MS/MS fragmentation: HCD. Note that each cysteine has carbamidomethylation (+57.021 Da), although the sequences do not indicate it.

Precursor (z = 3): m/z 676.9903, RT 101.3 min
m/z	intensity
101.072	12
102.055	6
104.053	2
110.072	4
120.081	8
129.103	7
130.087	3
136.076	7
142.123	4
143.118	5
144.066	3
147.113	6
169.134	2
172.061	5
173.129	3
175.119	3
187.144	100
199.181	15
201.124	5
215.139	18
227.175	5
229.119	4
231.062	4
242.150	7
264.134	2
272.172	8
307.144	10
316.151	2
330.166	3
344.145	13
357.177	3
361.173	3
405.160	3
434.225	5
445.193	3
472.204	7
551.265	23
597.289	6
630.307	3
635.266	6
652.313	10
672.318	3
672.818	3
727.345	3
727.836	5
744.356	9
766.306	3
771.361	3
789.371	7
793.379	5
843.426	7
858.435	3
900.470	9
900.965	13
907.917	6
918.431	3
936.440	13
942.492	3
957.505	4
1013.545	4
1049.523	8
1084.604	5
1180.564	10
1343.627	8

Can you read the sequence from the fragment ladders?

Precursor: m/z 676.9903; charge: 3+; neutral mass: 2027.949 Da.

y ions, from the C-terminus, starting at water plus a proton (19.018):
y1 147.113: +128.095 = K
y2 307.144: +160.031 = C(+57.02)
y4 551.265: +244.121 = a gap that fits F + P, or L/I + M (order open)
y5 652.313: +101.048 = T
y6 789.371: +137.058 = H
y7 936.440: +147.069 = F
y8 1049.523: +113.083 = L/I
y9 1180.564: +131.041 = M
y10 1343.627: +163.063 = Y
Spacing between the final y ion and MH+: 685.33 = a stretch of undetermined residues

The b ions, taken from the N-terminus, build up from a proton (1.007):
b2 215.139: +214.132 = a gap that fits L/I + T (order open)
b3 330.166: +115.027 = D
b4 445.193: +115.027 = D

Joining the ladders at b 445.193 and y 1343.627: 241.14 = a gap that fits L/I + Q (order open)

From these steps alone: <gap 214.132>DD<gap 241.14>YMLFHT<gap 244.121>CK. Leu and Ile weigh the same, so both are written L.

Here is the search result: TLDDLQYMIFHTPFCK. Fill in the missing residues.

214.132 Da is TL, whose residues add up to 214.132.
241.14 Da is LQ, whose residues add up to 241.143.
244.121 Da is PF, whose residues add up to 244.121.
The peptide's calculated mass is 2027.949 Da.

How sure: secure, 99%
Identified fragments: 187.14 a2+; 551.27 y4+; 215.14 b2+; 344.15 internal LDD; 936.44 y7+; 101.07 imm Q; 1180.56 y9+; 652.31 y5+; 307.14 y2+; 1343.63 y10+; 120.08 imm F; 1049.52 y8+; 472.20 internal DDLQ; 242.15 internal LQ; 136.08 imm Y; 789.37 y6+; 129.10 y1-H2O+; 147.11 y1+; 907.92 y14++; 201.12 internal LD-CO; 727.84 y11-NH3++; 231.06 internal DD; 110.07 imm H; 229.12 internal LD; 130.09 y1-NH3+; 405.16 internal PFC; 330.17 b3+; 771.36 y6-H2O+; 445.19 b4+; 357.18 internal DLQ; 918.43 y7-H2O+; 672.82 y10++ M+1; 672.32 y10++; 727.35 y11-H2O++; 104.05 imm M